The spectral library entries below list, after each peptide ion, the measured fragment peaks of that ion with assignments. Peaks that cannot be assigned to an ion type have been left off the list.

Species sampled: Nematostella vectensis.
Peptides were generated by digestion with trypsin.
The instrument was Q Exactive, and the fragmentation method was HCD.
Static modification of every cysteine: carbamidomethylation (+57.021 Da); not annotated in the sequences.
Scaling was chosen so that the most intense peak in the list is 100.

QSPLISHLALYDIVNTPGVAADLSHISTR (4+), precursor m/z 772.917
- Mz=214.1193, rel=5, assignment=int. VN
- Mz=216.0977, rel=21, assignment=b2
- Mz=254.1498, rel=11, assignment=int. PGV
- Mz=279.0974, rel=8, assignment=int. YD
- Mz=315.1659, rel=5, assignment=int. VNT
- Mz=325.1870, rel=6, assignment=int. PGVA
- Mz=363.1984, rel=14, assignment=y3
- Mz=373.2027, rel=5, assignment=b7-H2O(2+)
- Mz=392.1811, rel=8, assignment=int. LYD
- Mz=409.2114, rel=6, assignment=b4-NH3
- Mz=426.2367, rel=5, assignment=b4
- Mz=429.7442, rel=6, assignment=b8-H2O(2+)
- Mz=441.9053, rel=8, assignment=y13(3+)
- Mz=465.2637, rel=12, assignment=b9-H2O(2+)
- Mz=476.2825, rel=8, assignment=y4
- Mz=511.2534, rel=7, assignment=int. PGVAAD
- Mz=521.8060, rel=6, assignment=b10-H2O(2+)
- Mz=535.7839, rel=8, assignment=y10(2+)
- Mz=585.3164, rel=5, assignment=y11(2+)
- Mz=613.3418, rel=9, assignment=y5
- Mz=613.8276, rel=8, assignment=y12(2+)
- Mz=660.8500, rel=30, assignment=b12-H2O(2+)
- Mz=662.3535, rel=100, assignment=y13(2+)
- Mz=669.8562, rel=12, assignment=b12(2+)
- Mz=700.3718, rel=16, assignment=y6
- Mz=703.8784, rel=8, assignment=y14-H2O(2+)
- Mz=712.8782, rel=16, assignment=y14(2+)
- Mz=717.3922, rel=7, assignment=b13-H2O(2+)
- Mz=760.8933, rel=11, assignment=y15-H2O(2+)
- Mz=761.3922, rel=16, assignment=y15-NH3(2+)
- Mz=769.8987, rel=12, assignment=y15(2+)
- Mz=810.9244, rel=8, assignment=y16-NH3(2+)
- Mz=813.4560, rel=16, assignment=y7
- Mz=819.4346, rel=9, assignment=y16(2+)
- Mz=859.4667, rel=7, assignment=b8-NH3
- Mz=928.4818, rel=19, assignment=y8
- Mz=930.5035, rel=18, assignment=b9-NH3
- Mz=999.5201, rel=22, assignment=y9
- Mz=1043.5892, rel=14, assignment=b10-NH3
- Mz=1060.6143, rel=5, assignment=b10
- Mz=1070.5580, rel=32, assignment=y10
- Mz=1226.6492, rel=9, assignment=y12
- Mz=1321.6801, rel=18, assignment=b12-NH3
- Mz=1323.6980, rel=37, assignment=y13
- Mz=1338.7095, rel=7, assignment=b12
- Mz=1434.7554, rel=7, assignment=b13-NH3
Posterior probability: 0.99

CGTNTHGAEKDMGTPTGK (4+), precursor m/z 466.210
- Mz=129.1024, rel=100, assignment=y1-H2O
- Mz=130.0862, rel=23, assignment=y1-NH3
- Mz=133.0432, rel=33, assignment=a1
- Mz=147.1128, rel=31, assignment=y1
- Mz=159.0763, rel=6, assignment=int. GT
- Mz=171.1128, rel=5, assignment=int. TP-CO
- Mz=181.0971, rel=5, assignment=int. TP-H2O
- Mz=186.1237, rel=13, assignment=y2-H2O
- Mz=199.1072, rel=7, assignment=int. TP
- Mz=201.6213, rel=23, assignment=y4(2+)
- Mz=204.1343, rel=35, assignment=y2
- Mz=218.0588, rel=13, assignment=b2
- Mz=305.1814, rel=19, assignment=y3
- Mz=319.1072, rel=6, assignment=b3
- Mz=384.2249, rel=14, assignment=y4-H2O
- Mz=391.1606, rel=5, assignment=b11(3+)
- Mz=402.2354, rel=65, assignment=y4
- Mz=461.7068, rel=6, assignment=p-H2O(4+)
- Mz=461.9550, rel=12, assignment=p-NH3(4+)
- Mz=462.2031, rel=15, assignment=p-NH3(4+)+i
- Mz=477.2271, rel=12, assignment=y14(3+)
- Mz=503.2823, rel=12, assignment=y5
- Mz=542.2947, rel=13, assignment=y6-H2O
- Mz=560.3026, rel=37, assignment=y6
- Mz=567.9341, rel=19, assignment=y17(3+)
- Mz=577.7320, rel=6, assignment=b11-NH3(2+)
- Mz=596.2865, rel=21, assignment=y12(2+)
- Mz=691.3434, rel=17, assignment=y7
- Mz=772.3548, rel=5, assignment=y15(2+)
- Mz=806.3676, rel=17, assignment=y8
Posterior probability: 0.99

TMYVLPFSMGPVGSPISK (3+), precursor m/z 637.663
- Mz=136.0755, rel=27, assignment=imm Y
- Mz=147.1124, rel=8, assignment=y1
- Mz=155.0814, rel=25, assignment=int. GP
- Mz=157.0972, rel=71, assignment=int. VG
- Mz=169.1338, rel=32, assignment=int. PV-CO
- Mz=183.1500, rel=13, assignment=int. LP-CO
- Mz=191.0845, rel=8, assignment=int. SM-CO
- Mz=197.1287, rel=14, assignment=int. PV
- Mz=205.1005, rel=61, assignment=a2
- Mz=211.1433, rel=9, assignment=int. LP
- Mz=216.1343, rel=10, assignment=y2-H2O
- Mz=217.1338, rel=29, assignment=int. PF-CO
- Mz=219.0787, rel=7, assignment=int. SM
- Mz=233.0951, rel=53, assignment=b2
- Mz=234.1444, rel=38, assignment=y2
- Mz=235.1440, rel=26, assignment=int. YV-CO
- Mz=245.1287, rel=20, assignment=int. PF
- Mz=254.1488, rel=9, assignment=int. GPV
- Mz=263.1388, rel=32, assignment=int. YV
- Mz=298.1752, rel=9, assignment=int. SPI
- Mz=314.1491, rel=24, assignment=int. PFS-H2O
- Mz=332.1590, rel=25, assignment=int. PFS
- Mz=392.7320, rel=57, assignment=y8(2+)
- Mz=394.1791, rel=7, assignment=int. MYV
- Mz=396.1590, rel=42, assignment=b3
- Mz=421.2442, rel=12, assignment=y9(2+)
- Mz=444.2813, rel=65, assignment=y4
- Mz=467.2298, rel=11, assignment=a4
- Mz=477.2116, rel=7, assignment=b4-H2O
- Mz=495.2270, rel=30, assignment=b4
- Mz=520.2204, rel=7, assignment=int. PFSMG
- Mz=531.3138, rel=15, assignment=y5
- Mz=570.3240, rel=11, assignment=y6-H2O
- Mz=580.3141, rel=7, assignment=a5
- Mz=588.3355, rel=100, assignment=y6
- Mz=608.3116, rel=25, assignment=b5
- Mz=643.3290, rel=9, assignment=y13-H2O(2+)
- Mz=652.3367, rel=16, assignment=y13(2+)
- Mz=687.4047, rel=35, assignment=y7
- Mz=708.8802, rel=7, assignment=y14(2+)
- Mz=766.4417, rel=11, assignment=y8-H2O
- Mz=784.4548, rel=80, assignment=y8
- Mz=823.4599, rel=7, assignment=y9-H2O
- Mz=841.4771, rel=75, assignment=y9
- Mz=939.4630, rel=10, assignment=b8
- Mz=972.5152, rel=16, assignment=y10
- Mz=1059.5553, rel=18, assignment=y11
- Mz=1303.6630, rel=13, assignment=y13
Posterior probability: 0.99

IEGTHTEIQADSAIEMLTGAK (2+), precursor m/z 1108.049
- Mz=376.2191, rel=42, assignment=y4
- Mz=489.3015, rel=15, assignment=y5
- Mz=538.2598, rel=23, assignment=b5
- Mz=639.3113, rel=42, assignment=b6
- Mz=750.3333, rel=36, assignment=b7-H2O
- Mz=768.3567, rel=58, assignment=b7
- Mz=881.4290, rel=49, assignment=b8
- Mz=907.9462, rel=18, assignment=y17(2+)
- Mz=986.9790, rel=18, assignment=y19(2+)
- Mz=1009.4891, rel=16, assignment=b9
- Mz=1020.5302, rel=40, assignment=y10
- Mz=1099.0360, rel=100, assignment=p-H2O(2+)
- Mz=1206.5975, rel=23, assignment=y12
- Mz=1334.6648, rel=50, assignment=y13
- Mz=1447.7362, rel=55, assignment=y14
- Mz=1576.7953, rel=17, assignment=y15
- Mz=1677.8234, rel=19, assignment=y16
Posterior probability: 0.99

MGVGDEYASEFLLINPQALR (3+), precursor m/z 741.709
- Mz=175.1189, rel=19, assignment=y1
- Mz=189.0694, rel=5, assignment=b2
- Mz=199.1806, rel=4, assignment=int. LL-CO
- Mz=200.1386, rel=3, assignment=int. IN-CO
- Mz=212.1043, rel=3, assignment=int. NP
- Mz=226.1192, rel=5, assignment=int. PQ
- Mz=227.1754, rel=5, assignment=int. LL
- Mz=228.1330, rel=4, assignment=int. IN
- Mz=233.1634, rel=3, assignment=int. FL-CO
- Mz=261.1582, rel=4, assignment=int. FL
- Mz=292.6796, rel=14, assignment=y5(2+)
- Mz=359.2389, rel=4, assignment=y3
- Mz=460.1864, rel=4, assignment=b5
- Mz=584.3506, rel=77, assignment=y5
- Mz=681.3625, rel=3, assignment=y6-NH3
- Mz=698.3939, rel=100, assignment=y6
- Mz=811.4775, rel=69, assignment=y7
- Mz=924.5623, rel=33, assignment=y8
- Mz=1021.4012, rel=5, assignment=b10-H2O
- Mz=1039.4064, rel=27, assignment=b10
- Mz=1168.4666, rel=7, assignment=b11-H2O
- Mz=1186.4755, rel=21, assignment=b11
- Mz=1299.5609, rel=16, assignment=b12
Posterior probability: 0.99